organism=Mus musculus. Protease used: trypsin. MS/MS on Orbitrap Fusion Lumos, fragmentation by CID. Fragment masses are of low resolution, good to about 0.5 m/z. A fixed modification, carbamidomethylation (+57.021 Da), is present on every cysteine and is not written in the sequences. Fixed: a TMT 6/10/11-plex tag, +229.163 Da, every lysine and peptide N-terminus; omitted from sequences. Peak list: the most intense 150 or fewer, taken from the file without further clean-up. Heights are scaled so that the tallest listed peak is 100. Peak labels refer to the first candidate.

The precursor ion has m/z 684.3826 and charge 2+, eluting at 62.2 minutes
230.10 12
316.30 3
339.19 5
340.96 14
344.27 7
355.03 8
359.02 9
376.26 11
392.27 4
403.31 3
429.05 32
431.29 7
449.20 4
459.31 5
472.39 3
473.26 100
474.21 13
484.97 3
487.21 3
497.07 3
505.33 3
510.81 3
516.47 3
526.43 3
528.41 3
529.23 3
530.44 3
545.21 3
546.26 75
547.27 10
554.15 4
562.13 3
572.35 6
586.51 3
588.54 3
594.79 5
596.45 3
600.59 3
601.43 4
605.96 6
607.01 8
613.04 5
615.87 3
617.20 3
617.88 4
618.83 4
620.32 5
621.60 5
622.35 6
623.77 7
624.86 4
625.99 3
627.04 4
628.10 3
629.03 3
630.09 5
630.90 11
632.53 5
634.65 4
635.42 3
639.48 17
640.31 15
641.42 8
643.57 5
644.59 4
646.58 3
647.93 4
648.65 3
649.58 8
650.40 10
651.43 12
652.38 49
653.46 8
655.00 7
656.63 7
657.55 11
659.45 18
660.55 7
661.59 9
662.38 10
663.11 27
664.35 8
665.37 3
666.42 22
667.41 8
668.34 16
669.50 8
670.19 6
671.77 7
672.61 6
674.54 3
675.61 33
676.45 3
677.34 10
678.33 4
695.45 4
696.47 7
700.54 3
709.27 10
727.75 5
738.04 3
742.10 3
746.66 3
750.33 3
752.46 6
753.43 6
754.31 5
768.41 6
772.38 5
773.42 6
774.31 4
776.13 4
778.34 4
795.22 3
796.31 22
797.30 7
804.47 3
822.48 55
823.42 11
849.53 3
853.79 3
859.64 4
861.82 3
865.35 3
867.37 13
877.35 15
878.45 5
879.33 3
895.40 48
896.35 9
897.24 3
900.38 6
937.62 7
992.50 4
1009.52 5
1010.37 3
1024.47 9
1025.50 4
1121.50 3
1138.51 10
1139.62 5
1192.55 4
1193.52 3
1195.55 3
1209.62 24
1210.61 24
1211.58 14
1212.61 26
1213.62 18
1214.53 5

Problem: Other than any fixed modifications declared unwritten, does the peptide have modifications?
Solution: No, there is none to report.

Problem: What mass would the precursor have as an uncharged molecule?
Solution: Neutral mass: 1366.751 Da; formula: (m/z − 1.00728) × 2.

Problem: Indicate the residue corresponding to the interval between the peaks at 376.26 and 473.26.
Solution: The step is 97.00; proline (P) has residue mass 97.05 and matches it.

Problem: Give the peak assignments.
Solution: 473.26 [y2] | 546.26 [b3] | 822.48 [y5] | 895.40 [b6] | 675.61 [prec-H2O²⁺] | 796.31 [b5] | 659.45 [y4] | 877.35 [b6-H2O] | 474.21 [y2+i] | 867.37 [a6] | 376.26 [y1] | 823.42 [y5+i] | 547.27 [b3+i] | 709.27 [b4] | 896.35 [b6+i] | 1024.47 [y7] | 660.55 [y4+i] | 344.27 [b1] | 431.29 [b2] | 797.30 [b5+i] | 572.35 [y3] | 1025.50 [y7+i] | 778.34 [b5-H2O] | 992.50 [b7] | 804.47 [y5-H2O]

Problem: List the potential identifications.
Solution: NSDYSVPK
Posterior probability: 99%
Alternative assignments: -